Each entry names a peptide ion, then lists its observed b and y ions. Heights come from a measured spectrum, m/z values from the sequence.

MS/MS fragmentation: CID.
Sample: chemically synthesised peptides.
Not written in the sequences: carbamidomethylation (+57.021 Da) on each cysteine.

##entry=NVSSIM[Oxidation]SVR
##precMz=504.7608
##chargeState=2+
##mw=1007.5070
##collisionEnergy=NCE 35
| m/z | RA % | assignment |
| :--- | :--- | :--- |
| 175.119 | 2 | y1 |
| 214.119 | 29 | b2 |
| 254.631 | 1 | y4++ |
| 274.187 | 2 | y2 |
| 301.151 | 3 | b3 |
| 311.173 | 1 | y5++ |
| 354.689 | 1 | y6++ |
| 361.219 | 5 | y3 |
| 388.183 | 1 | b4 |
| 398.205 | 2 | y7++ |
| 447.739 | 4 | y8++ |
| 508.255 | 1 | y4 |
| 621.339 | 6 | y5 |
| 648.302 | 2 | b6 |
| 708.371 | 12 | y6 |
| 735.334 | 1 | b7 |
| 795.403 | 100 | y7 |
| 834.403 | 2 | b8 |
| 894.471 | 1 | y8 |

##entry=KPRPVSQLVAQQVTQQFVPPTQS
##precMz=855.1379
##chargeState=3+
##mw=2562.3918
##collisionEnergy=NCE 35
| m/z | RA % | assignment |
| :--- | :--- | :--- |
| 333.208 | 1 | b6++ |
| 335.156 | 1 | y3 |
| 382.256 | 1 | b3 |
| 397.238 | 1 | b7++ |
| 432.209 | 1 | y4 |
| 453.780 | 1 | b8++ |
| 479.309 | 1 | b4 |
| 503.314 | 4 | b9++ |
| 529.262 | 30 | y5 |
| 538.832 | 2 | b10++ |
| 578.377 | 1 | b5 |
| 602.862 | 3 | b11++ |
| 628.330 | 1 | y6 |
| 665.409 | 1 | b6 |
| 666.891 | 1 | b12++ |
| 716.425 | 6 | b13++ |
| 766.949 | 3 | b14++ |
| 775.398 | 2 | y7 |
| 793.468 | 5 | b7 |
| 830.978 | 3 | b15++ |
| 895.008 | 3 | b16++ |
| 903.457 | 1 | y8 |
| 968.542 | 2 | b17++ |
| 1018.076 | 100 | b18++ |
| 1031.516 | 1 | y9 |
| 1066.602 | 3 | b19++ |
| 1076.657 | 1 | b10 |
| 1132.563 | 1 | y10 |
| 1165.653 | 6 | b21++ |
| 1169.629 | 1 | y21++ |
| 1204.716 | 1 | b11 |
| 1229.682 | 1 | b22++ |
| 1231.632 | 1 | y11 |
| 1332.775 | 1 | b12 |
| 1359.690 | 1 | y12 |
| 1487.749 | 1 | y13 |
| 1558.786 | 1 | y14 |
| 1657.854 | 1 | y15 |
| 1770.938 | 1 | y16 |

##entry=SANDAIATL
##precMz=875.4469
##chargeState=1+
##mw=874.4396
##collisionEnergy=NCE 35
| m/z | RA % | assignment |
| :--- | :--- | :--- |
| 273.119 | 1 | b3 |
| 304.187 | 1 | y3 |
| 388.146 | 10 | b4 |
| 417.271 | 2 | y4 |
| 459.183 | 16 | b5 |
| 488.308 | 2 | y5 |
| 572.267 | 69 | b6 |
| 603.335 | 2 | y6 |
| 643.305 | 68 | b7 |
| 717.378 | 4 | y7 |
| 744.352 | 100 | b8 |
| 788.415 | 1 | y8 |

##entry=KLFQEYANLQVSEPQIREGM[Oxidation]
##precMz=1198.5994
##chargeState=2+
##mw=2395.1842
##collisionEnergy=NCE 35
| m/z | RA % | assignment |
| :--- | :--- | :--- |
| 352.117 | 1 | y3 |
| 389.255 | 1 | b3 |
| 508.218 | 7 | y4 |
| 517.313 | 2 | b4 |
| 581.282 | 1 | y10++ |
| 618.325 | 1 | b10++ |
| 621.302 | 3 | y5 |
| 645.311 | 1 | y11++ |
| 646.356 | 6 | b5 |
| 711.375 | 1 | b12++ |
| 749.361 | 2 | y6 |
| 794.393 | 1 | y14++ |
| 809.419 | 9 | b6 |
| 824.422 | 1 | b14++ |
| 846.414 | 100 | y7 |
| 875.925 | 1 | y15++ |
| 880.456 | 15 | b7 |
| 888.452 | 1 | b15++ |
| 940.446 | 1 | y16++ |
| 975.456 | 16 | y8 |
| 994.499 | 11 | b8 |
| 1004.476 | 1 | y17++ |
| 1023.044 | 12 | b17++ |
| 1062.488 | 77 | y9 |
| 1078.010 | 3 | y18++ |
| 1087.566 | 18 | b18++ |
| 1107.583 | 34 | b9 |
| 1116.076 | 8 | b19++ |
| 1134.552 | 12 | y19++ |
| 1161.557 | 39 | y10 |
| 1235.642 | 24 | b10 |
| 1289.615 | 29 | y11 |
| 1334.710 | 50 | b11 |
| 1402.699 | 19 | y12 |
| 1421.742 | 14 | b12 |
| 1516.742 | 29 | y13 |
| 1550.785 | 70 | b13 |
| 1587.780 | 22 | y14 |
| 1647.838 | 1 | b14 |
| 1750.843 | 18 | y15 |
| 1775.896 | 4 | b15 |
| 1879.885 | 7 | y16 |
| 1888.980 | 10 | b16 |

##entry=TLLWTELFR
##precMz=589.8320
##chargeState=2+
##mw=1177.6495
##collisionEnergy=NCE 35
| m/z | RA % | assignment |
| :--- | :--- | :--- |
| 175.119 | 3 | y1 |
| 215.139 | 38 | b2 |
| 282.661 | 1 | y4++ |
| 322.187 | 18 | y2 |
| 328.223 | 31 | b3 |
| 333.184 | 1 | y5++ |
| 426.224 | 1 | y6++ |
| 435.271 | 11 | y3 |
| 482.766 | 42 | y7++ |
| 514.302 | 33 | b4 |
| 539.308 | 3 | y8++ |
| 564.314 | 24 | y4 |
| 615.350 | 6 | b5 |
| 665.362 | 77 | y5 |
| 744.393 | 5 | b6 |
| 851.441 | 99 | y6 |
| 857.477 | 9 | b7 |
| 964.525 | 100 | y7 |
| 1004.545 | 5 | b8 |
| 1077.609 | 1 | y8 |

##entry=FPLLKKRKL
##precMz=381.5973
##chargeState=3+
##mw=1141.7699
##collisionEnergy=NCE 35
| m/z | RA % | assignment |
| :--- | :--- | :--- |
| 132.102 | 2 | y1 |
| 245.128 | 3 | b2 |
| 260.197 | 1 | y2 |
| 272.700 | 1 | y4++ |
| 300.199 | 1 | b5++ |
| 336.748 | 2 | y5++ |
| 358.213 | 5 | b3 |
| 364.247 | 5 | b6++ |
| 393.290 | 3 | y6++ |
| 416.298 | 1 | y3 |
| 442.297 | 6 | b7++ |
| 449.832 | 30 | y7++ |
| 471.297 | 1 | b4 |
| 498.358 | 100 | y8++ |
| 506.345 | 20 | b8++ |
| 544.393 | 13 | y4 |
| 599.392 | 1 | b5 |
| 672.488 | 1 | y5 |
| 785.572 | 1 | y6 |
| 883.588 | 1 | b7 |
| 898.656 | 1 | y7 |

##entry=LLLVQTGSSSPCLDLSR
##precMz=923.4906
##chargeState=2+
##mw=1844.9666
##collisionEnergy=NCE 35
| m/z | RA % | assignment |
| :--- | :--- | :--- |
| 262.151 | 1 | y2 |
| 340.259 | 10 | b3 |
| 375.235 | 8 | y3 |
| 439.328 | 10 | b4 |
| 474.234 | 1 | y8++ |
| 490.262 | 15 | y4 |
| 517.750 | 1 | y9++ |
| 561.266 | 1 | y10++ |
| 567.386 | 8 | b5 |
| 589.777 | 1 | y11++ |
| 603.346 | 4 | y5 |
| 640.301 | 2 | y12++ |
| 668.434 | 9 | b6 |
| 704.330 | 8 | y13++ |
| 725.456 | 5 | b7 |
| 753.865 | 16 | y14++ |
| 763.377 | 3 | y6 |
| 812.488 | 8 | b8 |
| 860.429 | 100 | y7 |
| 866.949 | 1 | y16++ |
| 899.520 | 10 | b9 |
| 947.461 | 57 | y8 |
| 986.552 | 17 | b10 |
| 1034.494 | 36 | y9 |
| 1083.604 | 1 | b11 |
| 1121.526 | 27 | y10 |
| 1178.547 | 60 | y11 |
| 1243.635 | 4 | b12 |
| 1279.595 | 54 | y12 |
| 1356.719 | 6 | b13 |
| 1407.653 | 33 | y13 |
| 1471.746 | 6 | b14 |
| 1506.722 | 6 | y14 |
| 1584.830 | 4 | b15 |
| 1619.806 | 1 | y15 |
| 1671.862 | 3 | b16 |
| 1732.890 | 1 | y16 |

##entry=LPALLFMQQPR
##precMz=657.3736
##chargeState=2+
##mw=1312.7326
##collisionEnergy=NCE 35
| m/z | RA % | assignment |
| :--- | :--- | :--- |
| 211.144 | 3 | b2 |
| 272.172 | 18 | y2 |
| 282.181 | 23 | b3 |
| 330.168 | 1 | y5++ |
| 395.265 | 30 | b4 |
| 400.230 | 18 | y3 |
| 403.703 | 1 | y6++ |
| 460.245 | 1 | y7++ |
| 508.349 | 26 | b5 |
| 516.787 | 1 | y8++ |
| 528.289 | 24 | y4 |
| 552.305 | 2 | y9++ |
| 600.832 | 36 | y10++ |
| 659.329 | 1 | y5 |
| 786.458 | 10 | b7 |
| 806.398 | 100 | y6 |
| 914.517 | 14 | b8 |
| 919.482 | 54 | y7 |
| 1032.566 | 16 | y8 |
| 1042.575 | 19 | b9 |
| 1103.603 | 16 | y9 |
| 1139.628 | 1 | b10 |
| 1200.656 | 1 | y10 |

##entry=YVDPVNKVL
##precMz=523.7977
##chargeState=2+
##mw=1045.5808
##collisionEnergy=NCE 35
| m/z | RA % | assignment |
| :--- | :--- | :--- |
| 231.170 | 4 | y2 |
| 237.158 | 1 | y4++ |
| 263.139 | 41 | b2 |
| 286.692 | 1 | y5++ |
| 335.218 | 3 | y6++ |
| 359.265 | 4 | y3 |
| 378.166 | 43 | b3 |
| 392.732 | 25 | y7++ |
| 408.716 | 4 | b7++ |
| 442.266 | 2 | y8++ |
| 458.250 | 36 | b8++ |
| 473.308 | 6 | y4 |
| 475.219 | 2 | b4 |
| 572.377 | 3 | y5 |
| 574.287 | 4 | b5 |
| 669.429 | 65 | y6 |
| 688.330 | 4 | b6 |
| 784.456 | 100 | y7 |
| 816.425 | 10 | b7 |
| 883.525 | 1 | y8 |
| 915.493 | 27 | b8 |

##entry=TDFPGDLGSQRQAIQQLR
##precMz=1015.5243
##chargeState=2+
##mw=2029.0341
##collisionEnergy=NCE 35
| m/z | RA % | assignment |
| :--- | :--- | :--- |
| 364.150 | 1 | b3 |
| 416.262 | 1 | y3 |
| 461.203 | 1 | b4 |
| 518.225 | 1 | b5 |
| 544.320 | 1 | y4 |
| 570.833 | 1 | y9++ |
| 587.778 | 1 | b11++ |
| 614.349 | 1 | y10++ |
| 633.251 | 1 | b6 |
| 642.860 | 1 | y11++ |
| 651.807 | 1 | b12++ |
| 657.404 | 1 | y5 |
| 687.326 | 1 | b13++ |
| 699.402 | 44 | y12++ |
| 728.441 | 2 | y6 |
| 743.868 | 1 | b14++ |
| 746.336 | 1 | b7 |
| 756.916 | 1 | y13++ |
| 785.426 | 1 | y14++ |
| 803.357 | 1 | b8 |
| 807.897 | 1 | b15++ |
| 833.953 | 4 | y15++ |
| 856.500 | 2 | y7 |
| 890.389 | 2 | b9 |
| 907.487 | 100 | y16++ |
| 928.469 | 1 | b17++ |
| 1018.448 | 1 | b10 |
| 1140.660 | 1 | y9 |
| 1174.549 | 1 | b11 |
| 1227.692 | 1 | y10 |
| 1284.713 | 1 | y11 |
| 1302.607 | 1 | b12 |
| 1373.644 | 1 | b13 |
| 1397.797 | 1 | y12 |
| 1486.729 | 1 | b14 |
| 1569.846 | 1 | y14 |
| 1614.787 | 1 | b15 |
| 1742.846 | 1 | b16 |
| 1855.930 | 2 | b17 |
| 1928.994 | 1 | y17 |

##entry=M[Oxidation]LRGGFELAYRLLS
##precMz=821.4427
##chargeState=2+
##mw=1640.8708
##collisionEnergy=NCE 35
| m/z | RA % | assignment |
| :--- | :--- | :--- |
| 261.127 | 1 | b2 |
| 332.218 | 2 | y3 |
| 404.195 | 2 | b7++ |
| 417.228 | 5 | b3 |
| 418.255 | 1 | y7++ |
| 474.249 | 4 | b4 |
| 488.319 | 5 | y4 |
| 496.255 | 5 | b9++ |
| 531.271 | 1 | b5 |
| 556.311 | 2 | y9++ |
| 577.787 | 4 | b10++ |
| 613.332 | 3 | y11++ |
| 651.382 | 15 | y5 |
| 655.837 | 42 | b11++ |
| 678.339 | 4 | b6 |
| 691.383 | 14 | y12++ |
| 712.379 | 24 | b12++ |
| 722.420 | 24 | y6 |
| 747.925 | 17 | y13++ |
| 768.921 | 100 | b13++ |
| 807.382 | 24 | b7 |
| 835.504 | 44 | y7 |
| 920.466 | 10 | b8 |
| 964.546 | 9 | y8 |
| 991.503 | 21 | b9 |
| 1111.615 | 4 | y9 |
| 1154.566 | 6 | b10 |
| 1168.636 | 7 | y10 |
| 1225.658 | 32 | y11 |
| 1310.667 | 1 | b11 |
| 1423.751 | 1 | b12 |